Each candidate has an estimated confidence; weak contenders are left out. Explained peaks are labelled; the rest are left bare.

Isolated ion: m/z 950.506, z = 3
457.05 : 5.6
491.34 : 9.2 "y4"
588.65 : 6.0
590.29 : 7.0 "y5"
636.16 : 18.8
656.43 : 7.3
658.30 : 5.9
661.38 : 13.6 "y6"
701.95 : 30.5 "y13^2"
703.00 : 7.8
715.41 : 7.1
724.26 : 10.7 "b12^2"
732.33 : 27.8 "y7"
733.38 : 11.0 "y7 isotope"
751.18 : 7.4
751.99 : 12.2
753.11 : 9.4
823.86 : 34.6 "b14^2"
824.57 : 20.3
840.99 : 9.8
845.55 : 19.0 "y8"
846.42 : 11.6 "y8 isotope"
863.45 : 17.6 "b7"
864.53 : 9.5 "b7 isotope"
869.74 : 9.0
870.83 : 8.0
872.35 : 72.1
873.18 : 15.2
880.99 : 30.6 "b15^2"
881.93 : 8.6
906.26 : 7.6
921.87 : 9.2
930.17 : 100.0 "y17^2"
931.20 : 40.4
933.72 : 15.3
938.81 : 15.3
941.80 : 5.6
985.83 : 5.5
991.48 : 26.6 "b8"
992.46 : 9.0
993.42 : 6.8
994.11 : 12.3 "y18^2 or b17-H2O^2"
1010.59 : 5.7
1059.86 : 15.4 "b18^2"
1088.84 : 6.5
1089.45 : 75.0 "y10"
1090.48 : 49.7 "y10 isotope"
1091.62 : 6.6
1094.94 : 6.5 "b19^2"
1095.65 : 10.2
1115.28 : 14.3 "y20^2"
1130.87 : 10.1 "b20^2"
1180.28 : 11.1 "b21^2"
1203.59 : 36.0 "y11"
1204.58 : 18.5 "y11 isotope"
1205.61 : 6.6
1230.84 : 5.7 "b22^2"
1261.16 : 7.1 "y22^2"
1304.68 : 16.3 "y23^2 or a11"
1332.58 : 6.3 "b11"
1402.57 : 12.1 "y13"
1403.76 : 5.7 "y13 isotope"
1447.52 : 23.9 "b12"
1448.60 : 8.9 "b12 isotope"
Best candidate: LKSYENQKPPFDAKNPFLAAVTTNR
Estimated confidence: very strong
Alternatives: none
Formula: C129H201N35O38 | Monoisotopic mass: 2848.4872 Da | Cleavages seen: 14 of 24 | Taxon: Homo sapiens | Observed mass: 2848.496 Da | Order taken from the database: L1-S3, Y4-E5, N6-Q7, P9-F11, A13-K14, P16-F17, T23-R25

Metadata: The sample was prepared from Homo sapiens. SILAC-labelled cell lysates (SW480 light, SW620 heavy) mixed, digested, separated by strong cation exchange fractionation followed by reversed-phase nanoLC-MS/MS with CID on an LTQ Orbitrap Velos. For digestion, trypsin was used. MS/MS acquired on LTQ Orbitrap Velos. Low-resolution MS/MS; allow 0.5 m/z on fragment masses.